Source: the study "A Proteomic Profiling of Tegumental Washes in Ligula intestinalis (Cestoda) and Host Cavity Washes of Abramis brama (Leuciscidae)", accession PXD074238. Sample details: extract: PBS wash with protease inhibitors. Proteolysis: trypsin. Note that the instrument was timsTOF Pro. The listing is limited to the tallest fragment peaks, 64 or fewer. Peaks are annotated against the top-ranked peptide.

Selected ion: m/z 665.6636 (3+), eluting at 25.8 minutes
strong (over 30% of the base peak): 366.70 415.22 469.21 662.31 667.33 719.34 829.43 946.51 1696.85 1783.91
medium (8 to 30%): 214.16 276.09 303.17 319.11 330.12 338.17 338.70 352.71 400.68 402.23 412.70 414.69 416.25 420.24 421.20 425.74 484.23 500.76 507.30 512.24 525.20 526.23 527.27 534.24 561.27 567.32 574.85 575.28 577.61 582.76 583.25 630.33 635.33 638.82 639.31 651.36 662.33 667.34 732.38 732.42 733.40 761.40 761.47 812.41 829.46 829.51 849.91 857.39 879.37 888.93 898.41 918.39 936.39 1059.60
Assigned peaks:
ion	m/z
y6(2+)	366.70
y7(2+)	415.22
b10(2+)	534.24
b11-NH3(2+)	575.28
y5	635.33
y6	732.38
y7-NH3	812.41
y7	829.43
y15	1696.85
y16	1783.91
Proposed peptide: NPSPYGVNHTVPPPEPHR
Confidence: 0.50
Runners-up: anything else (confidence 0.50)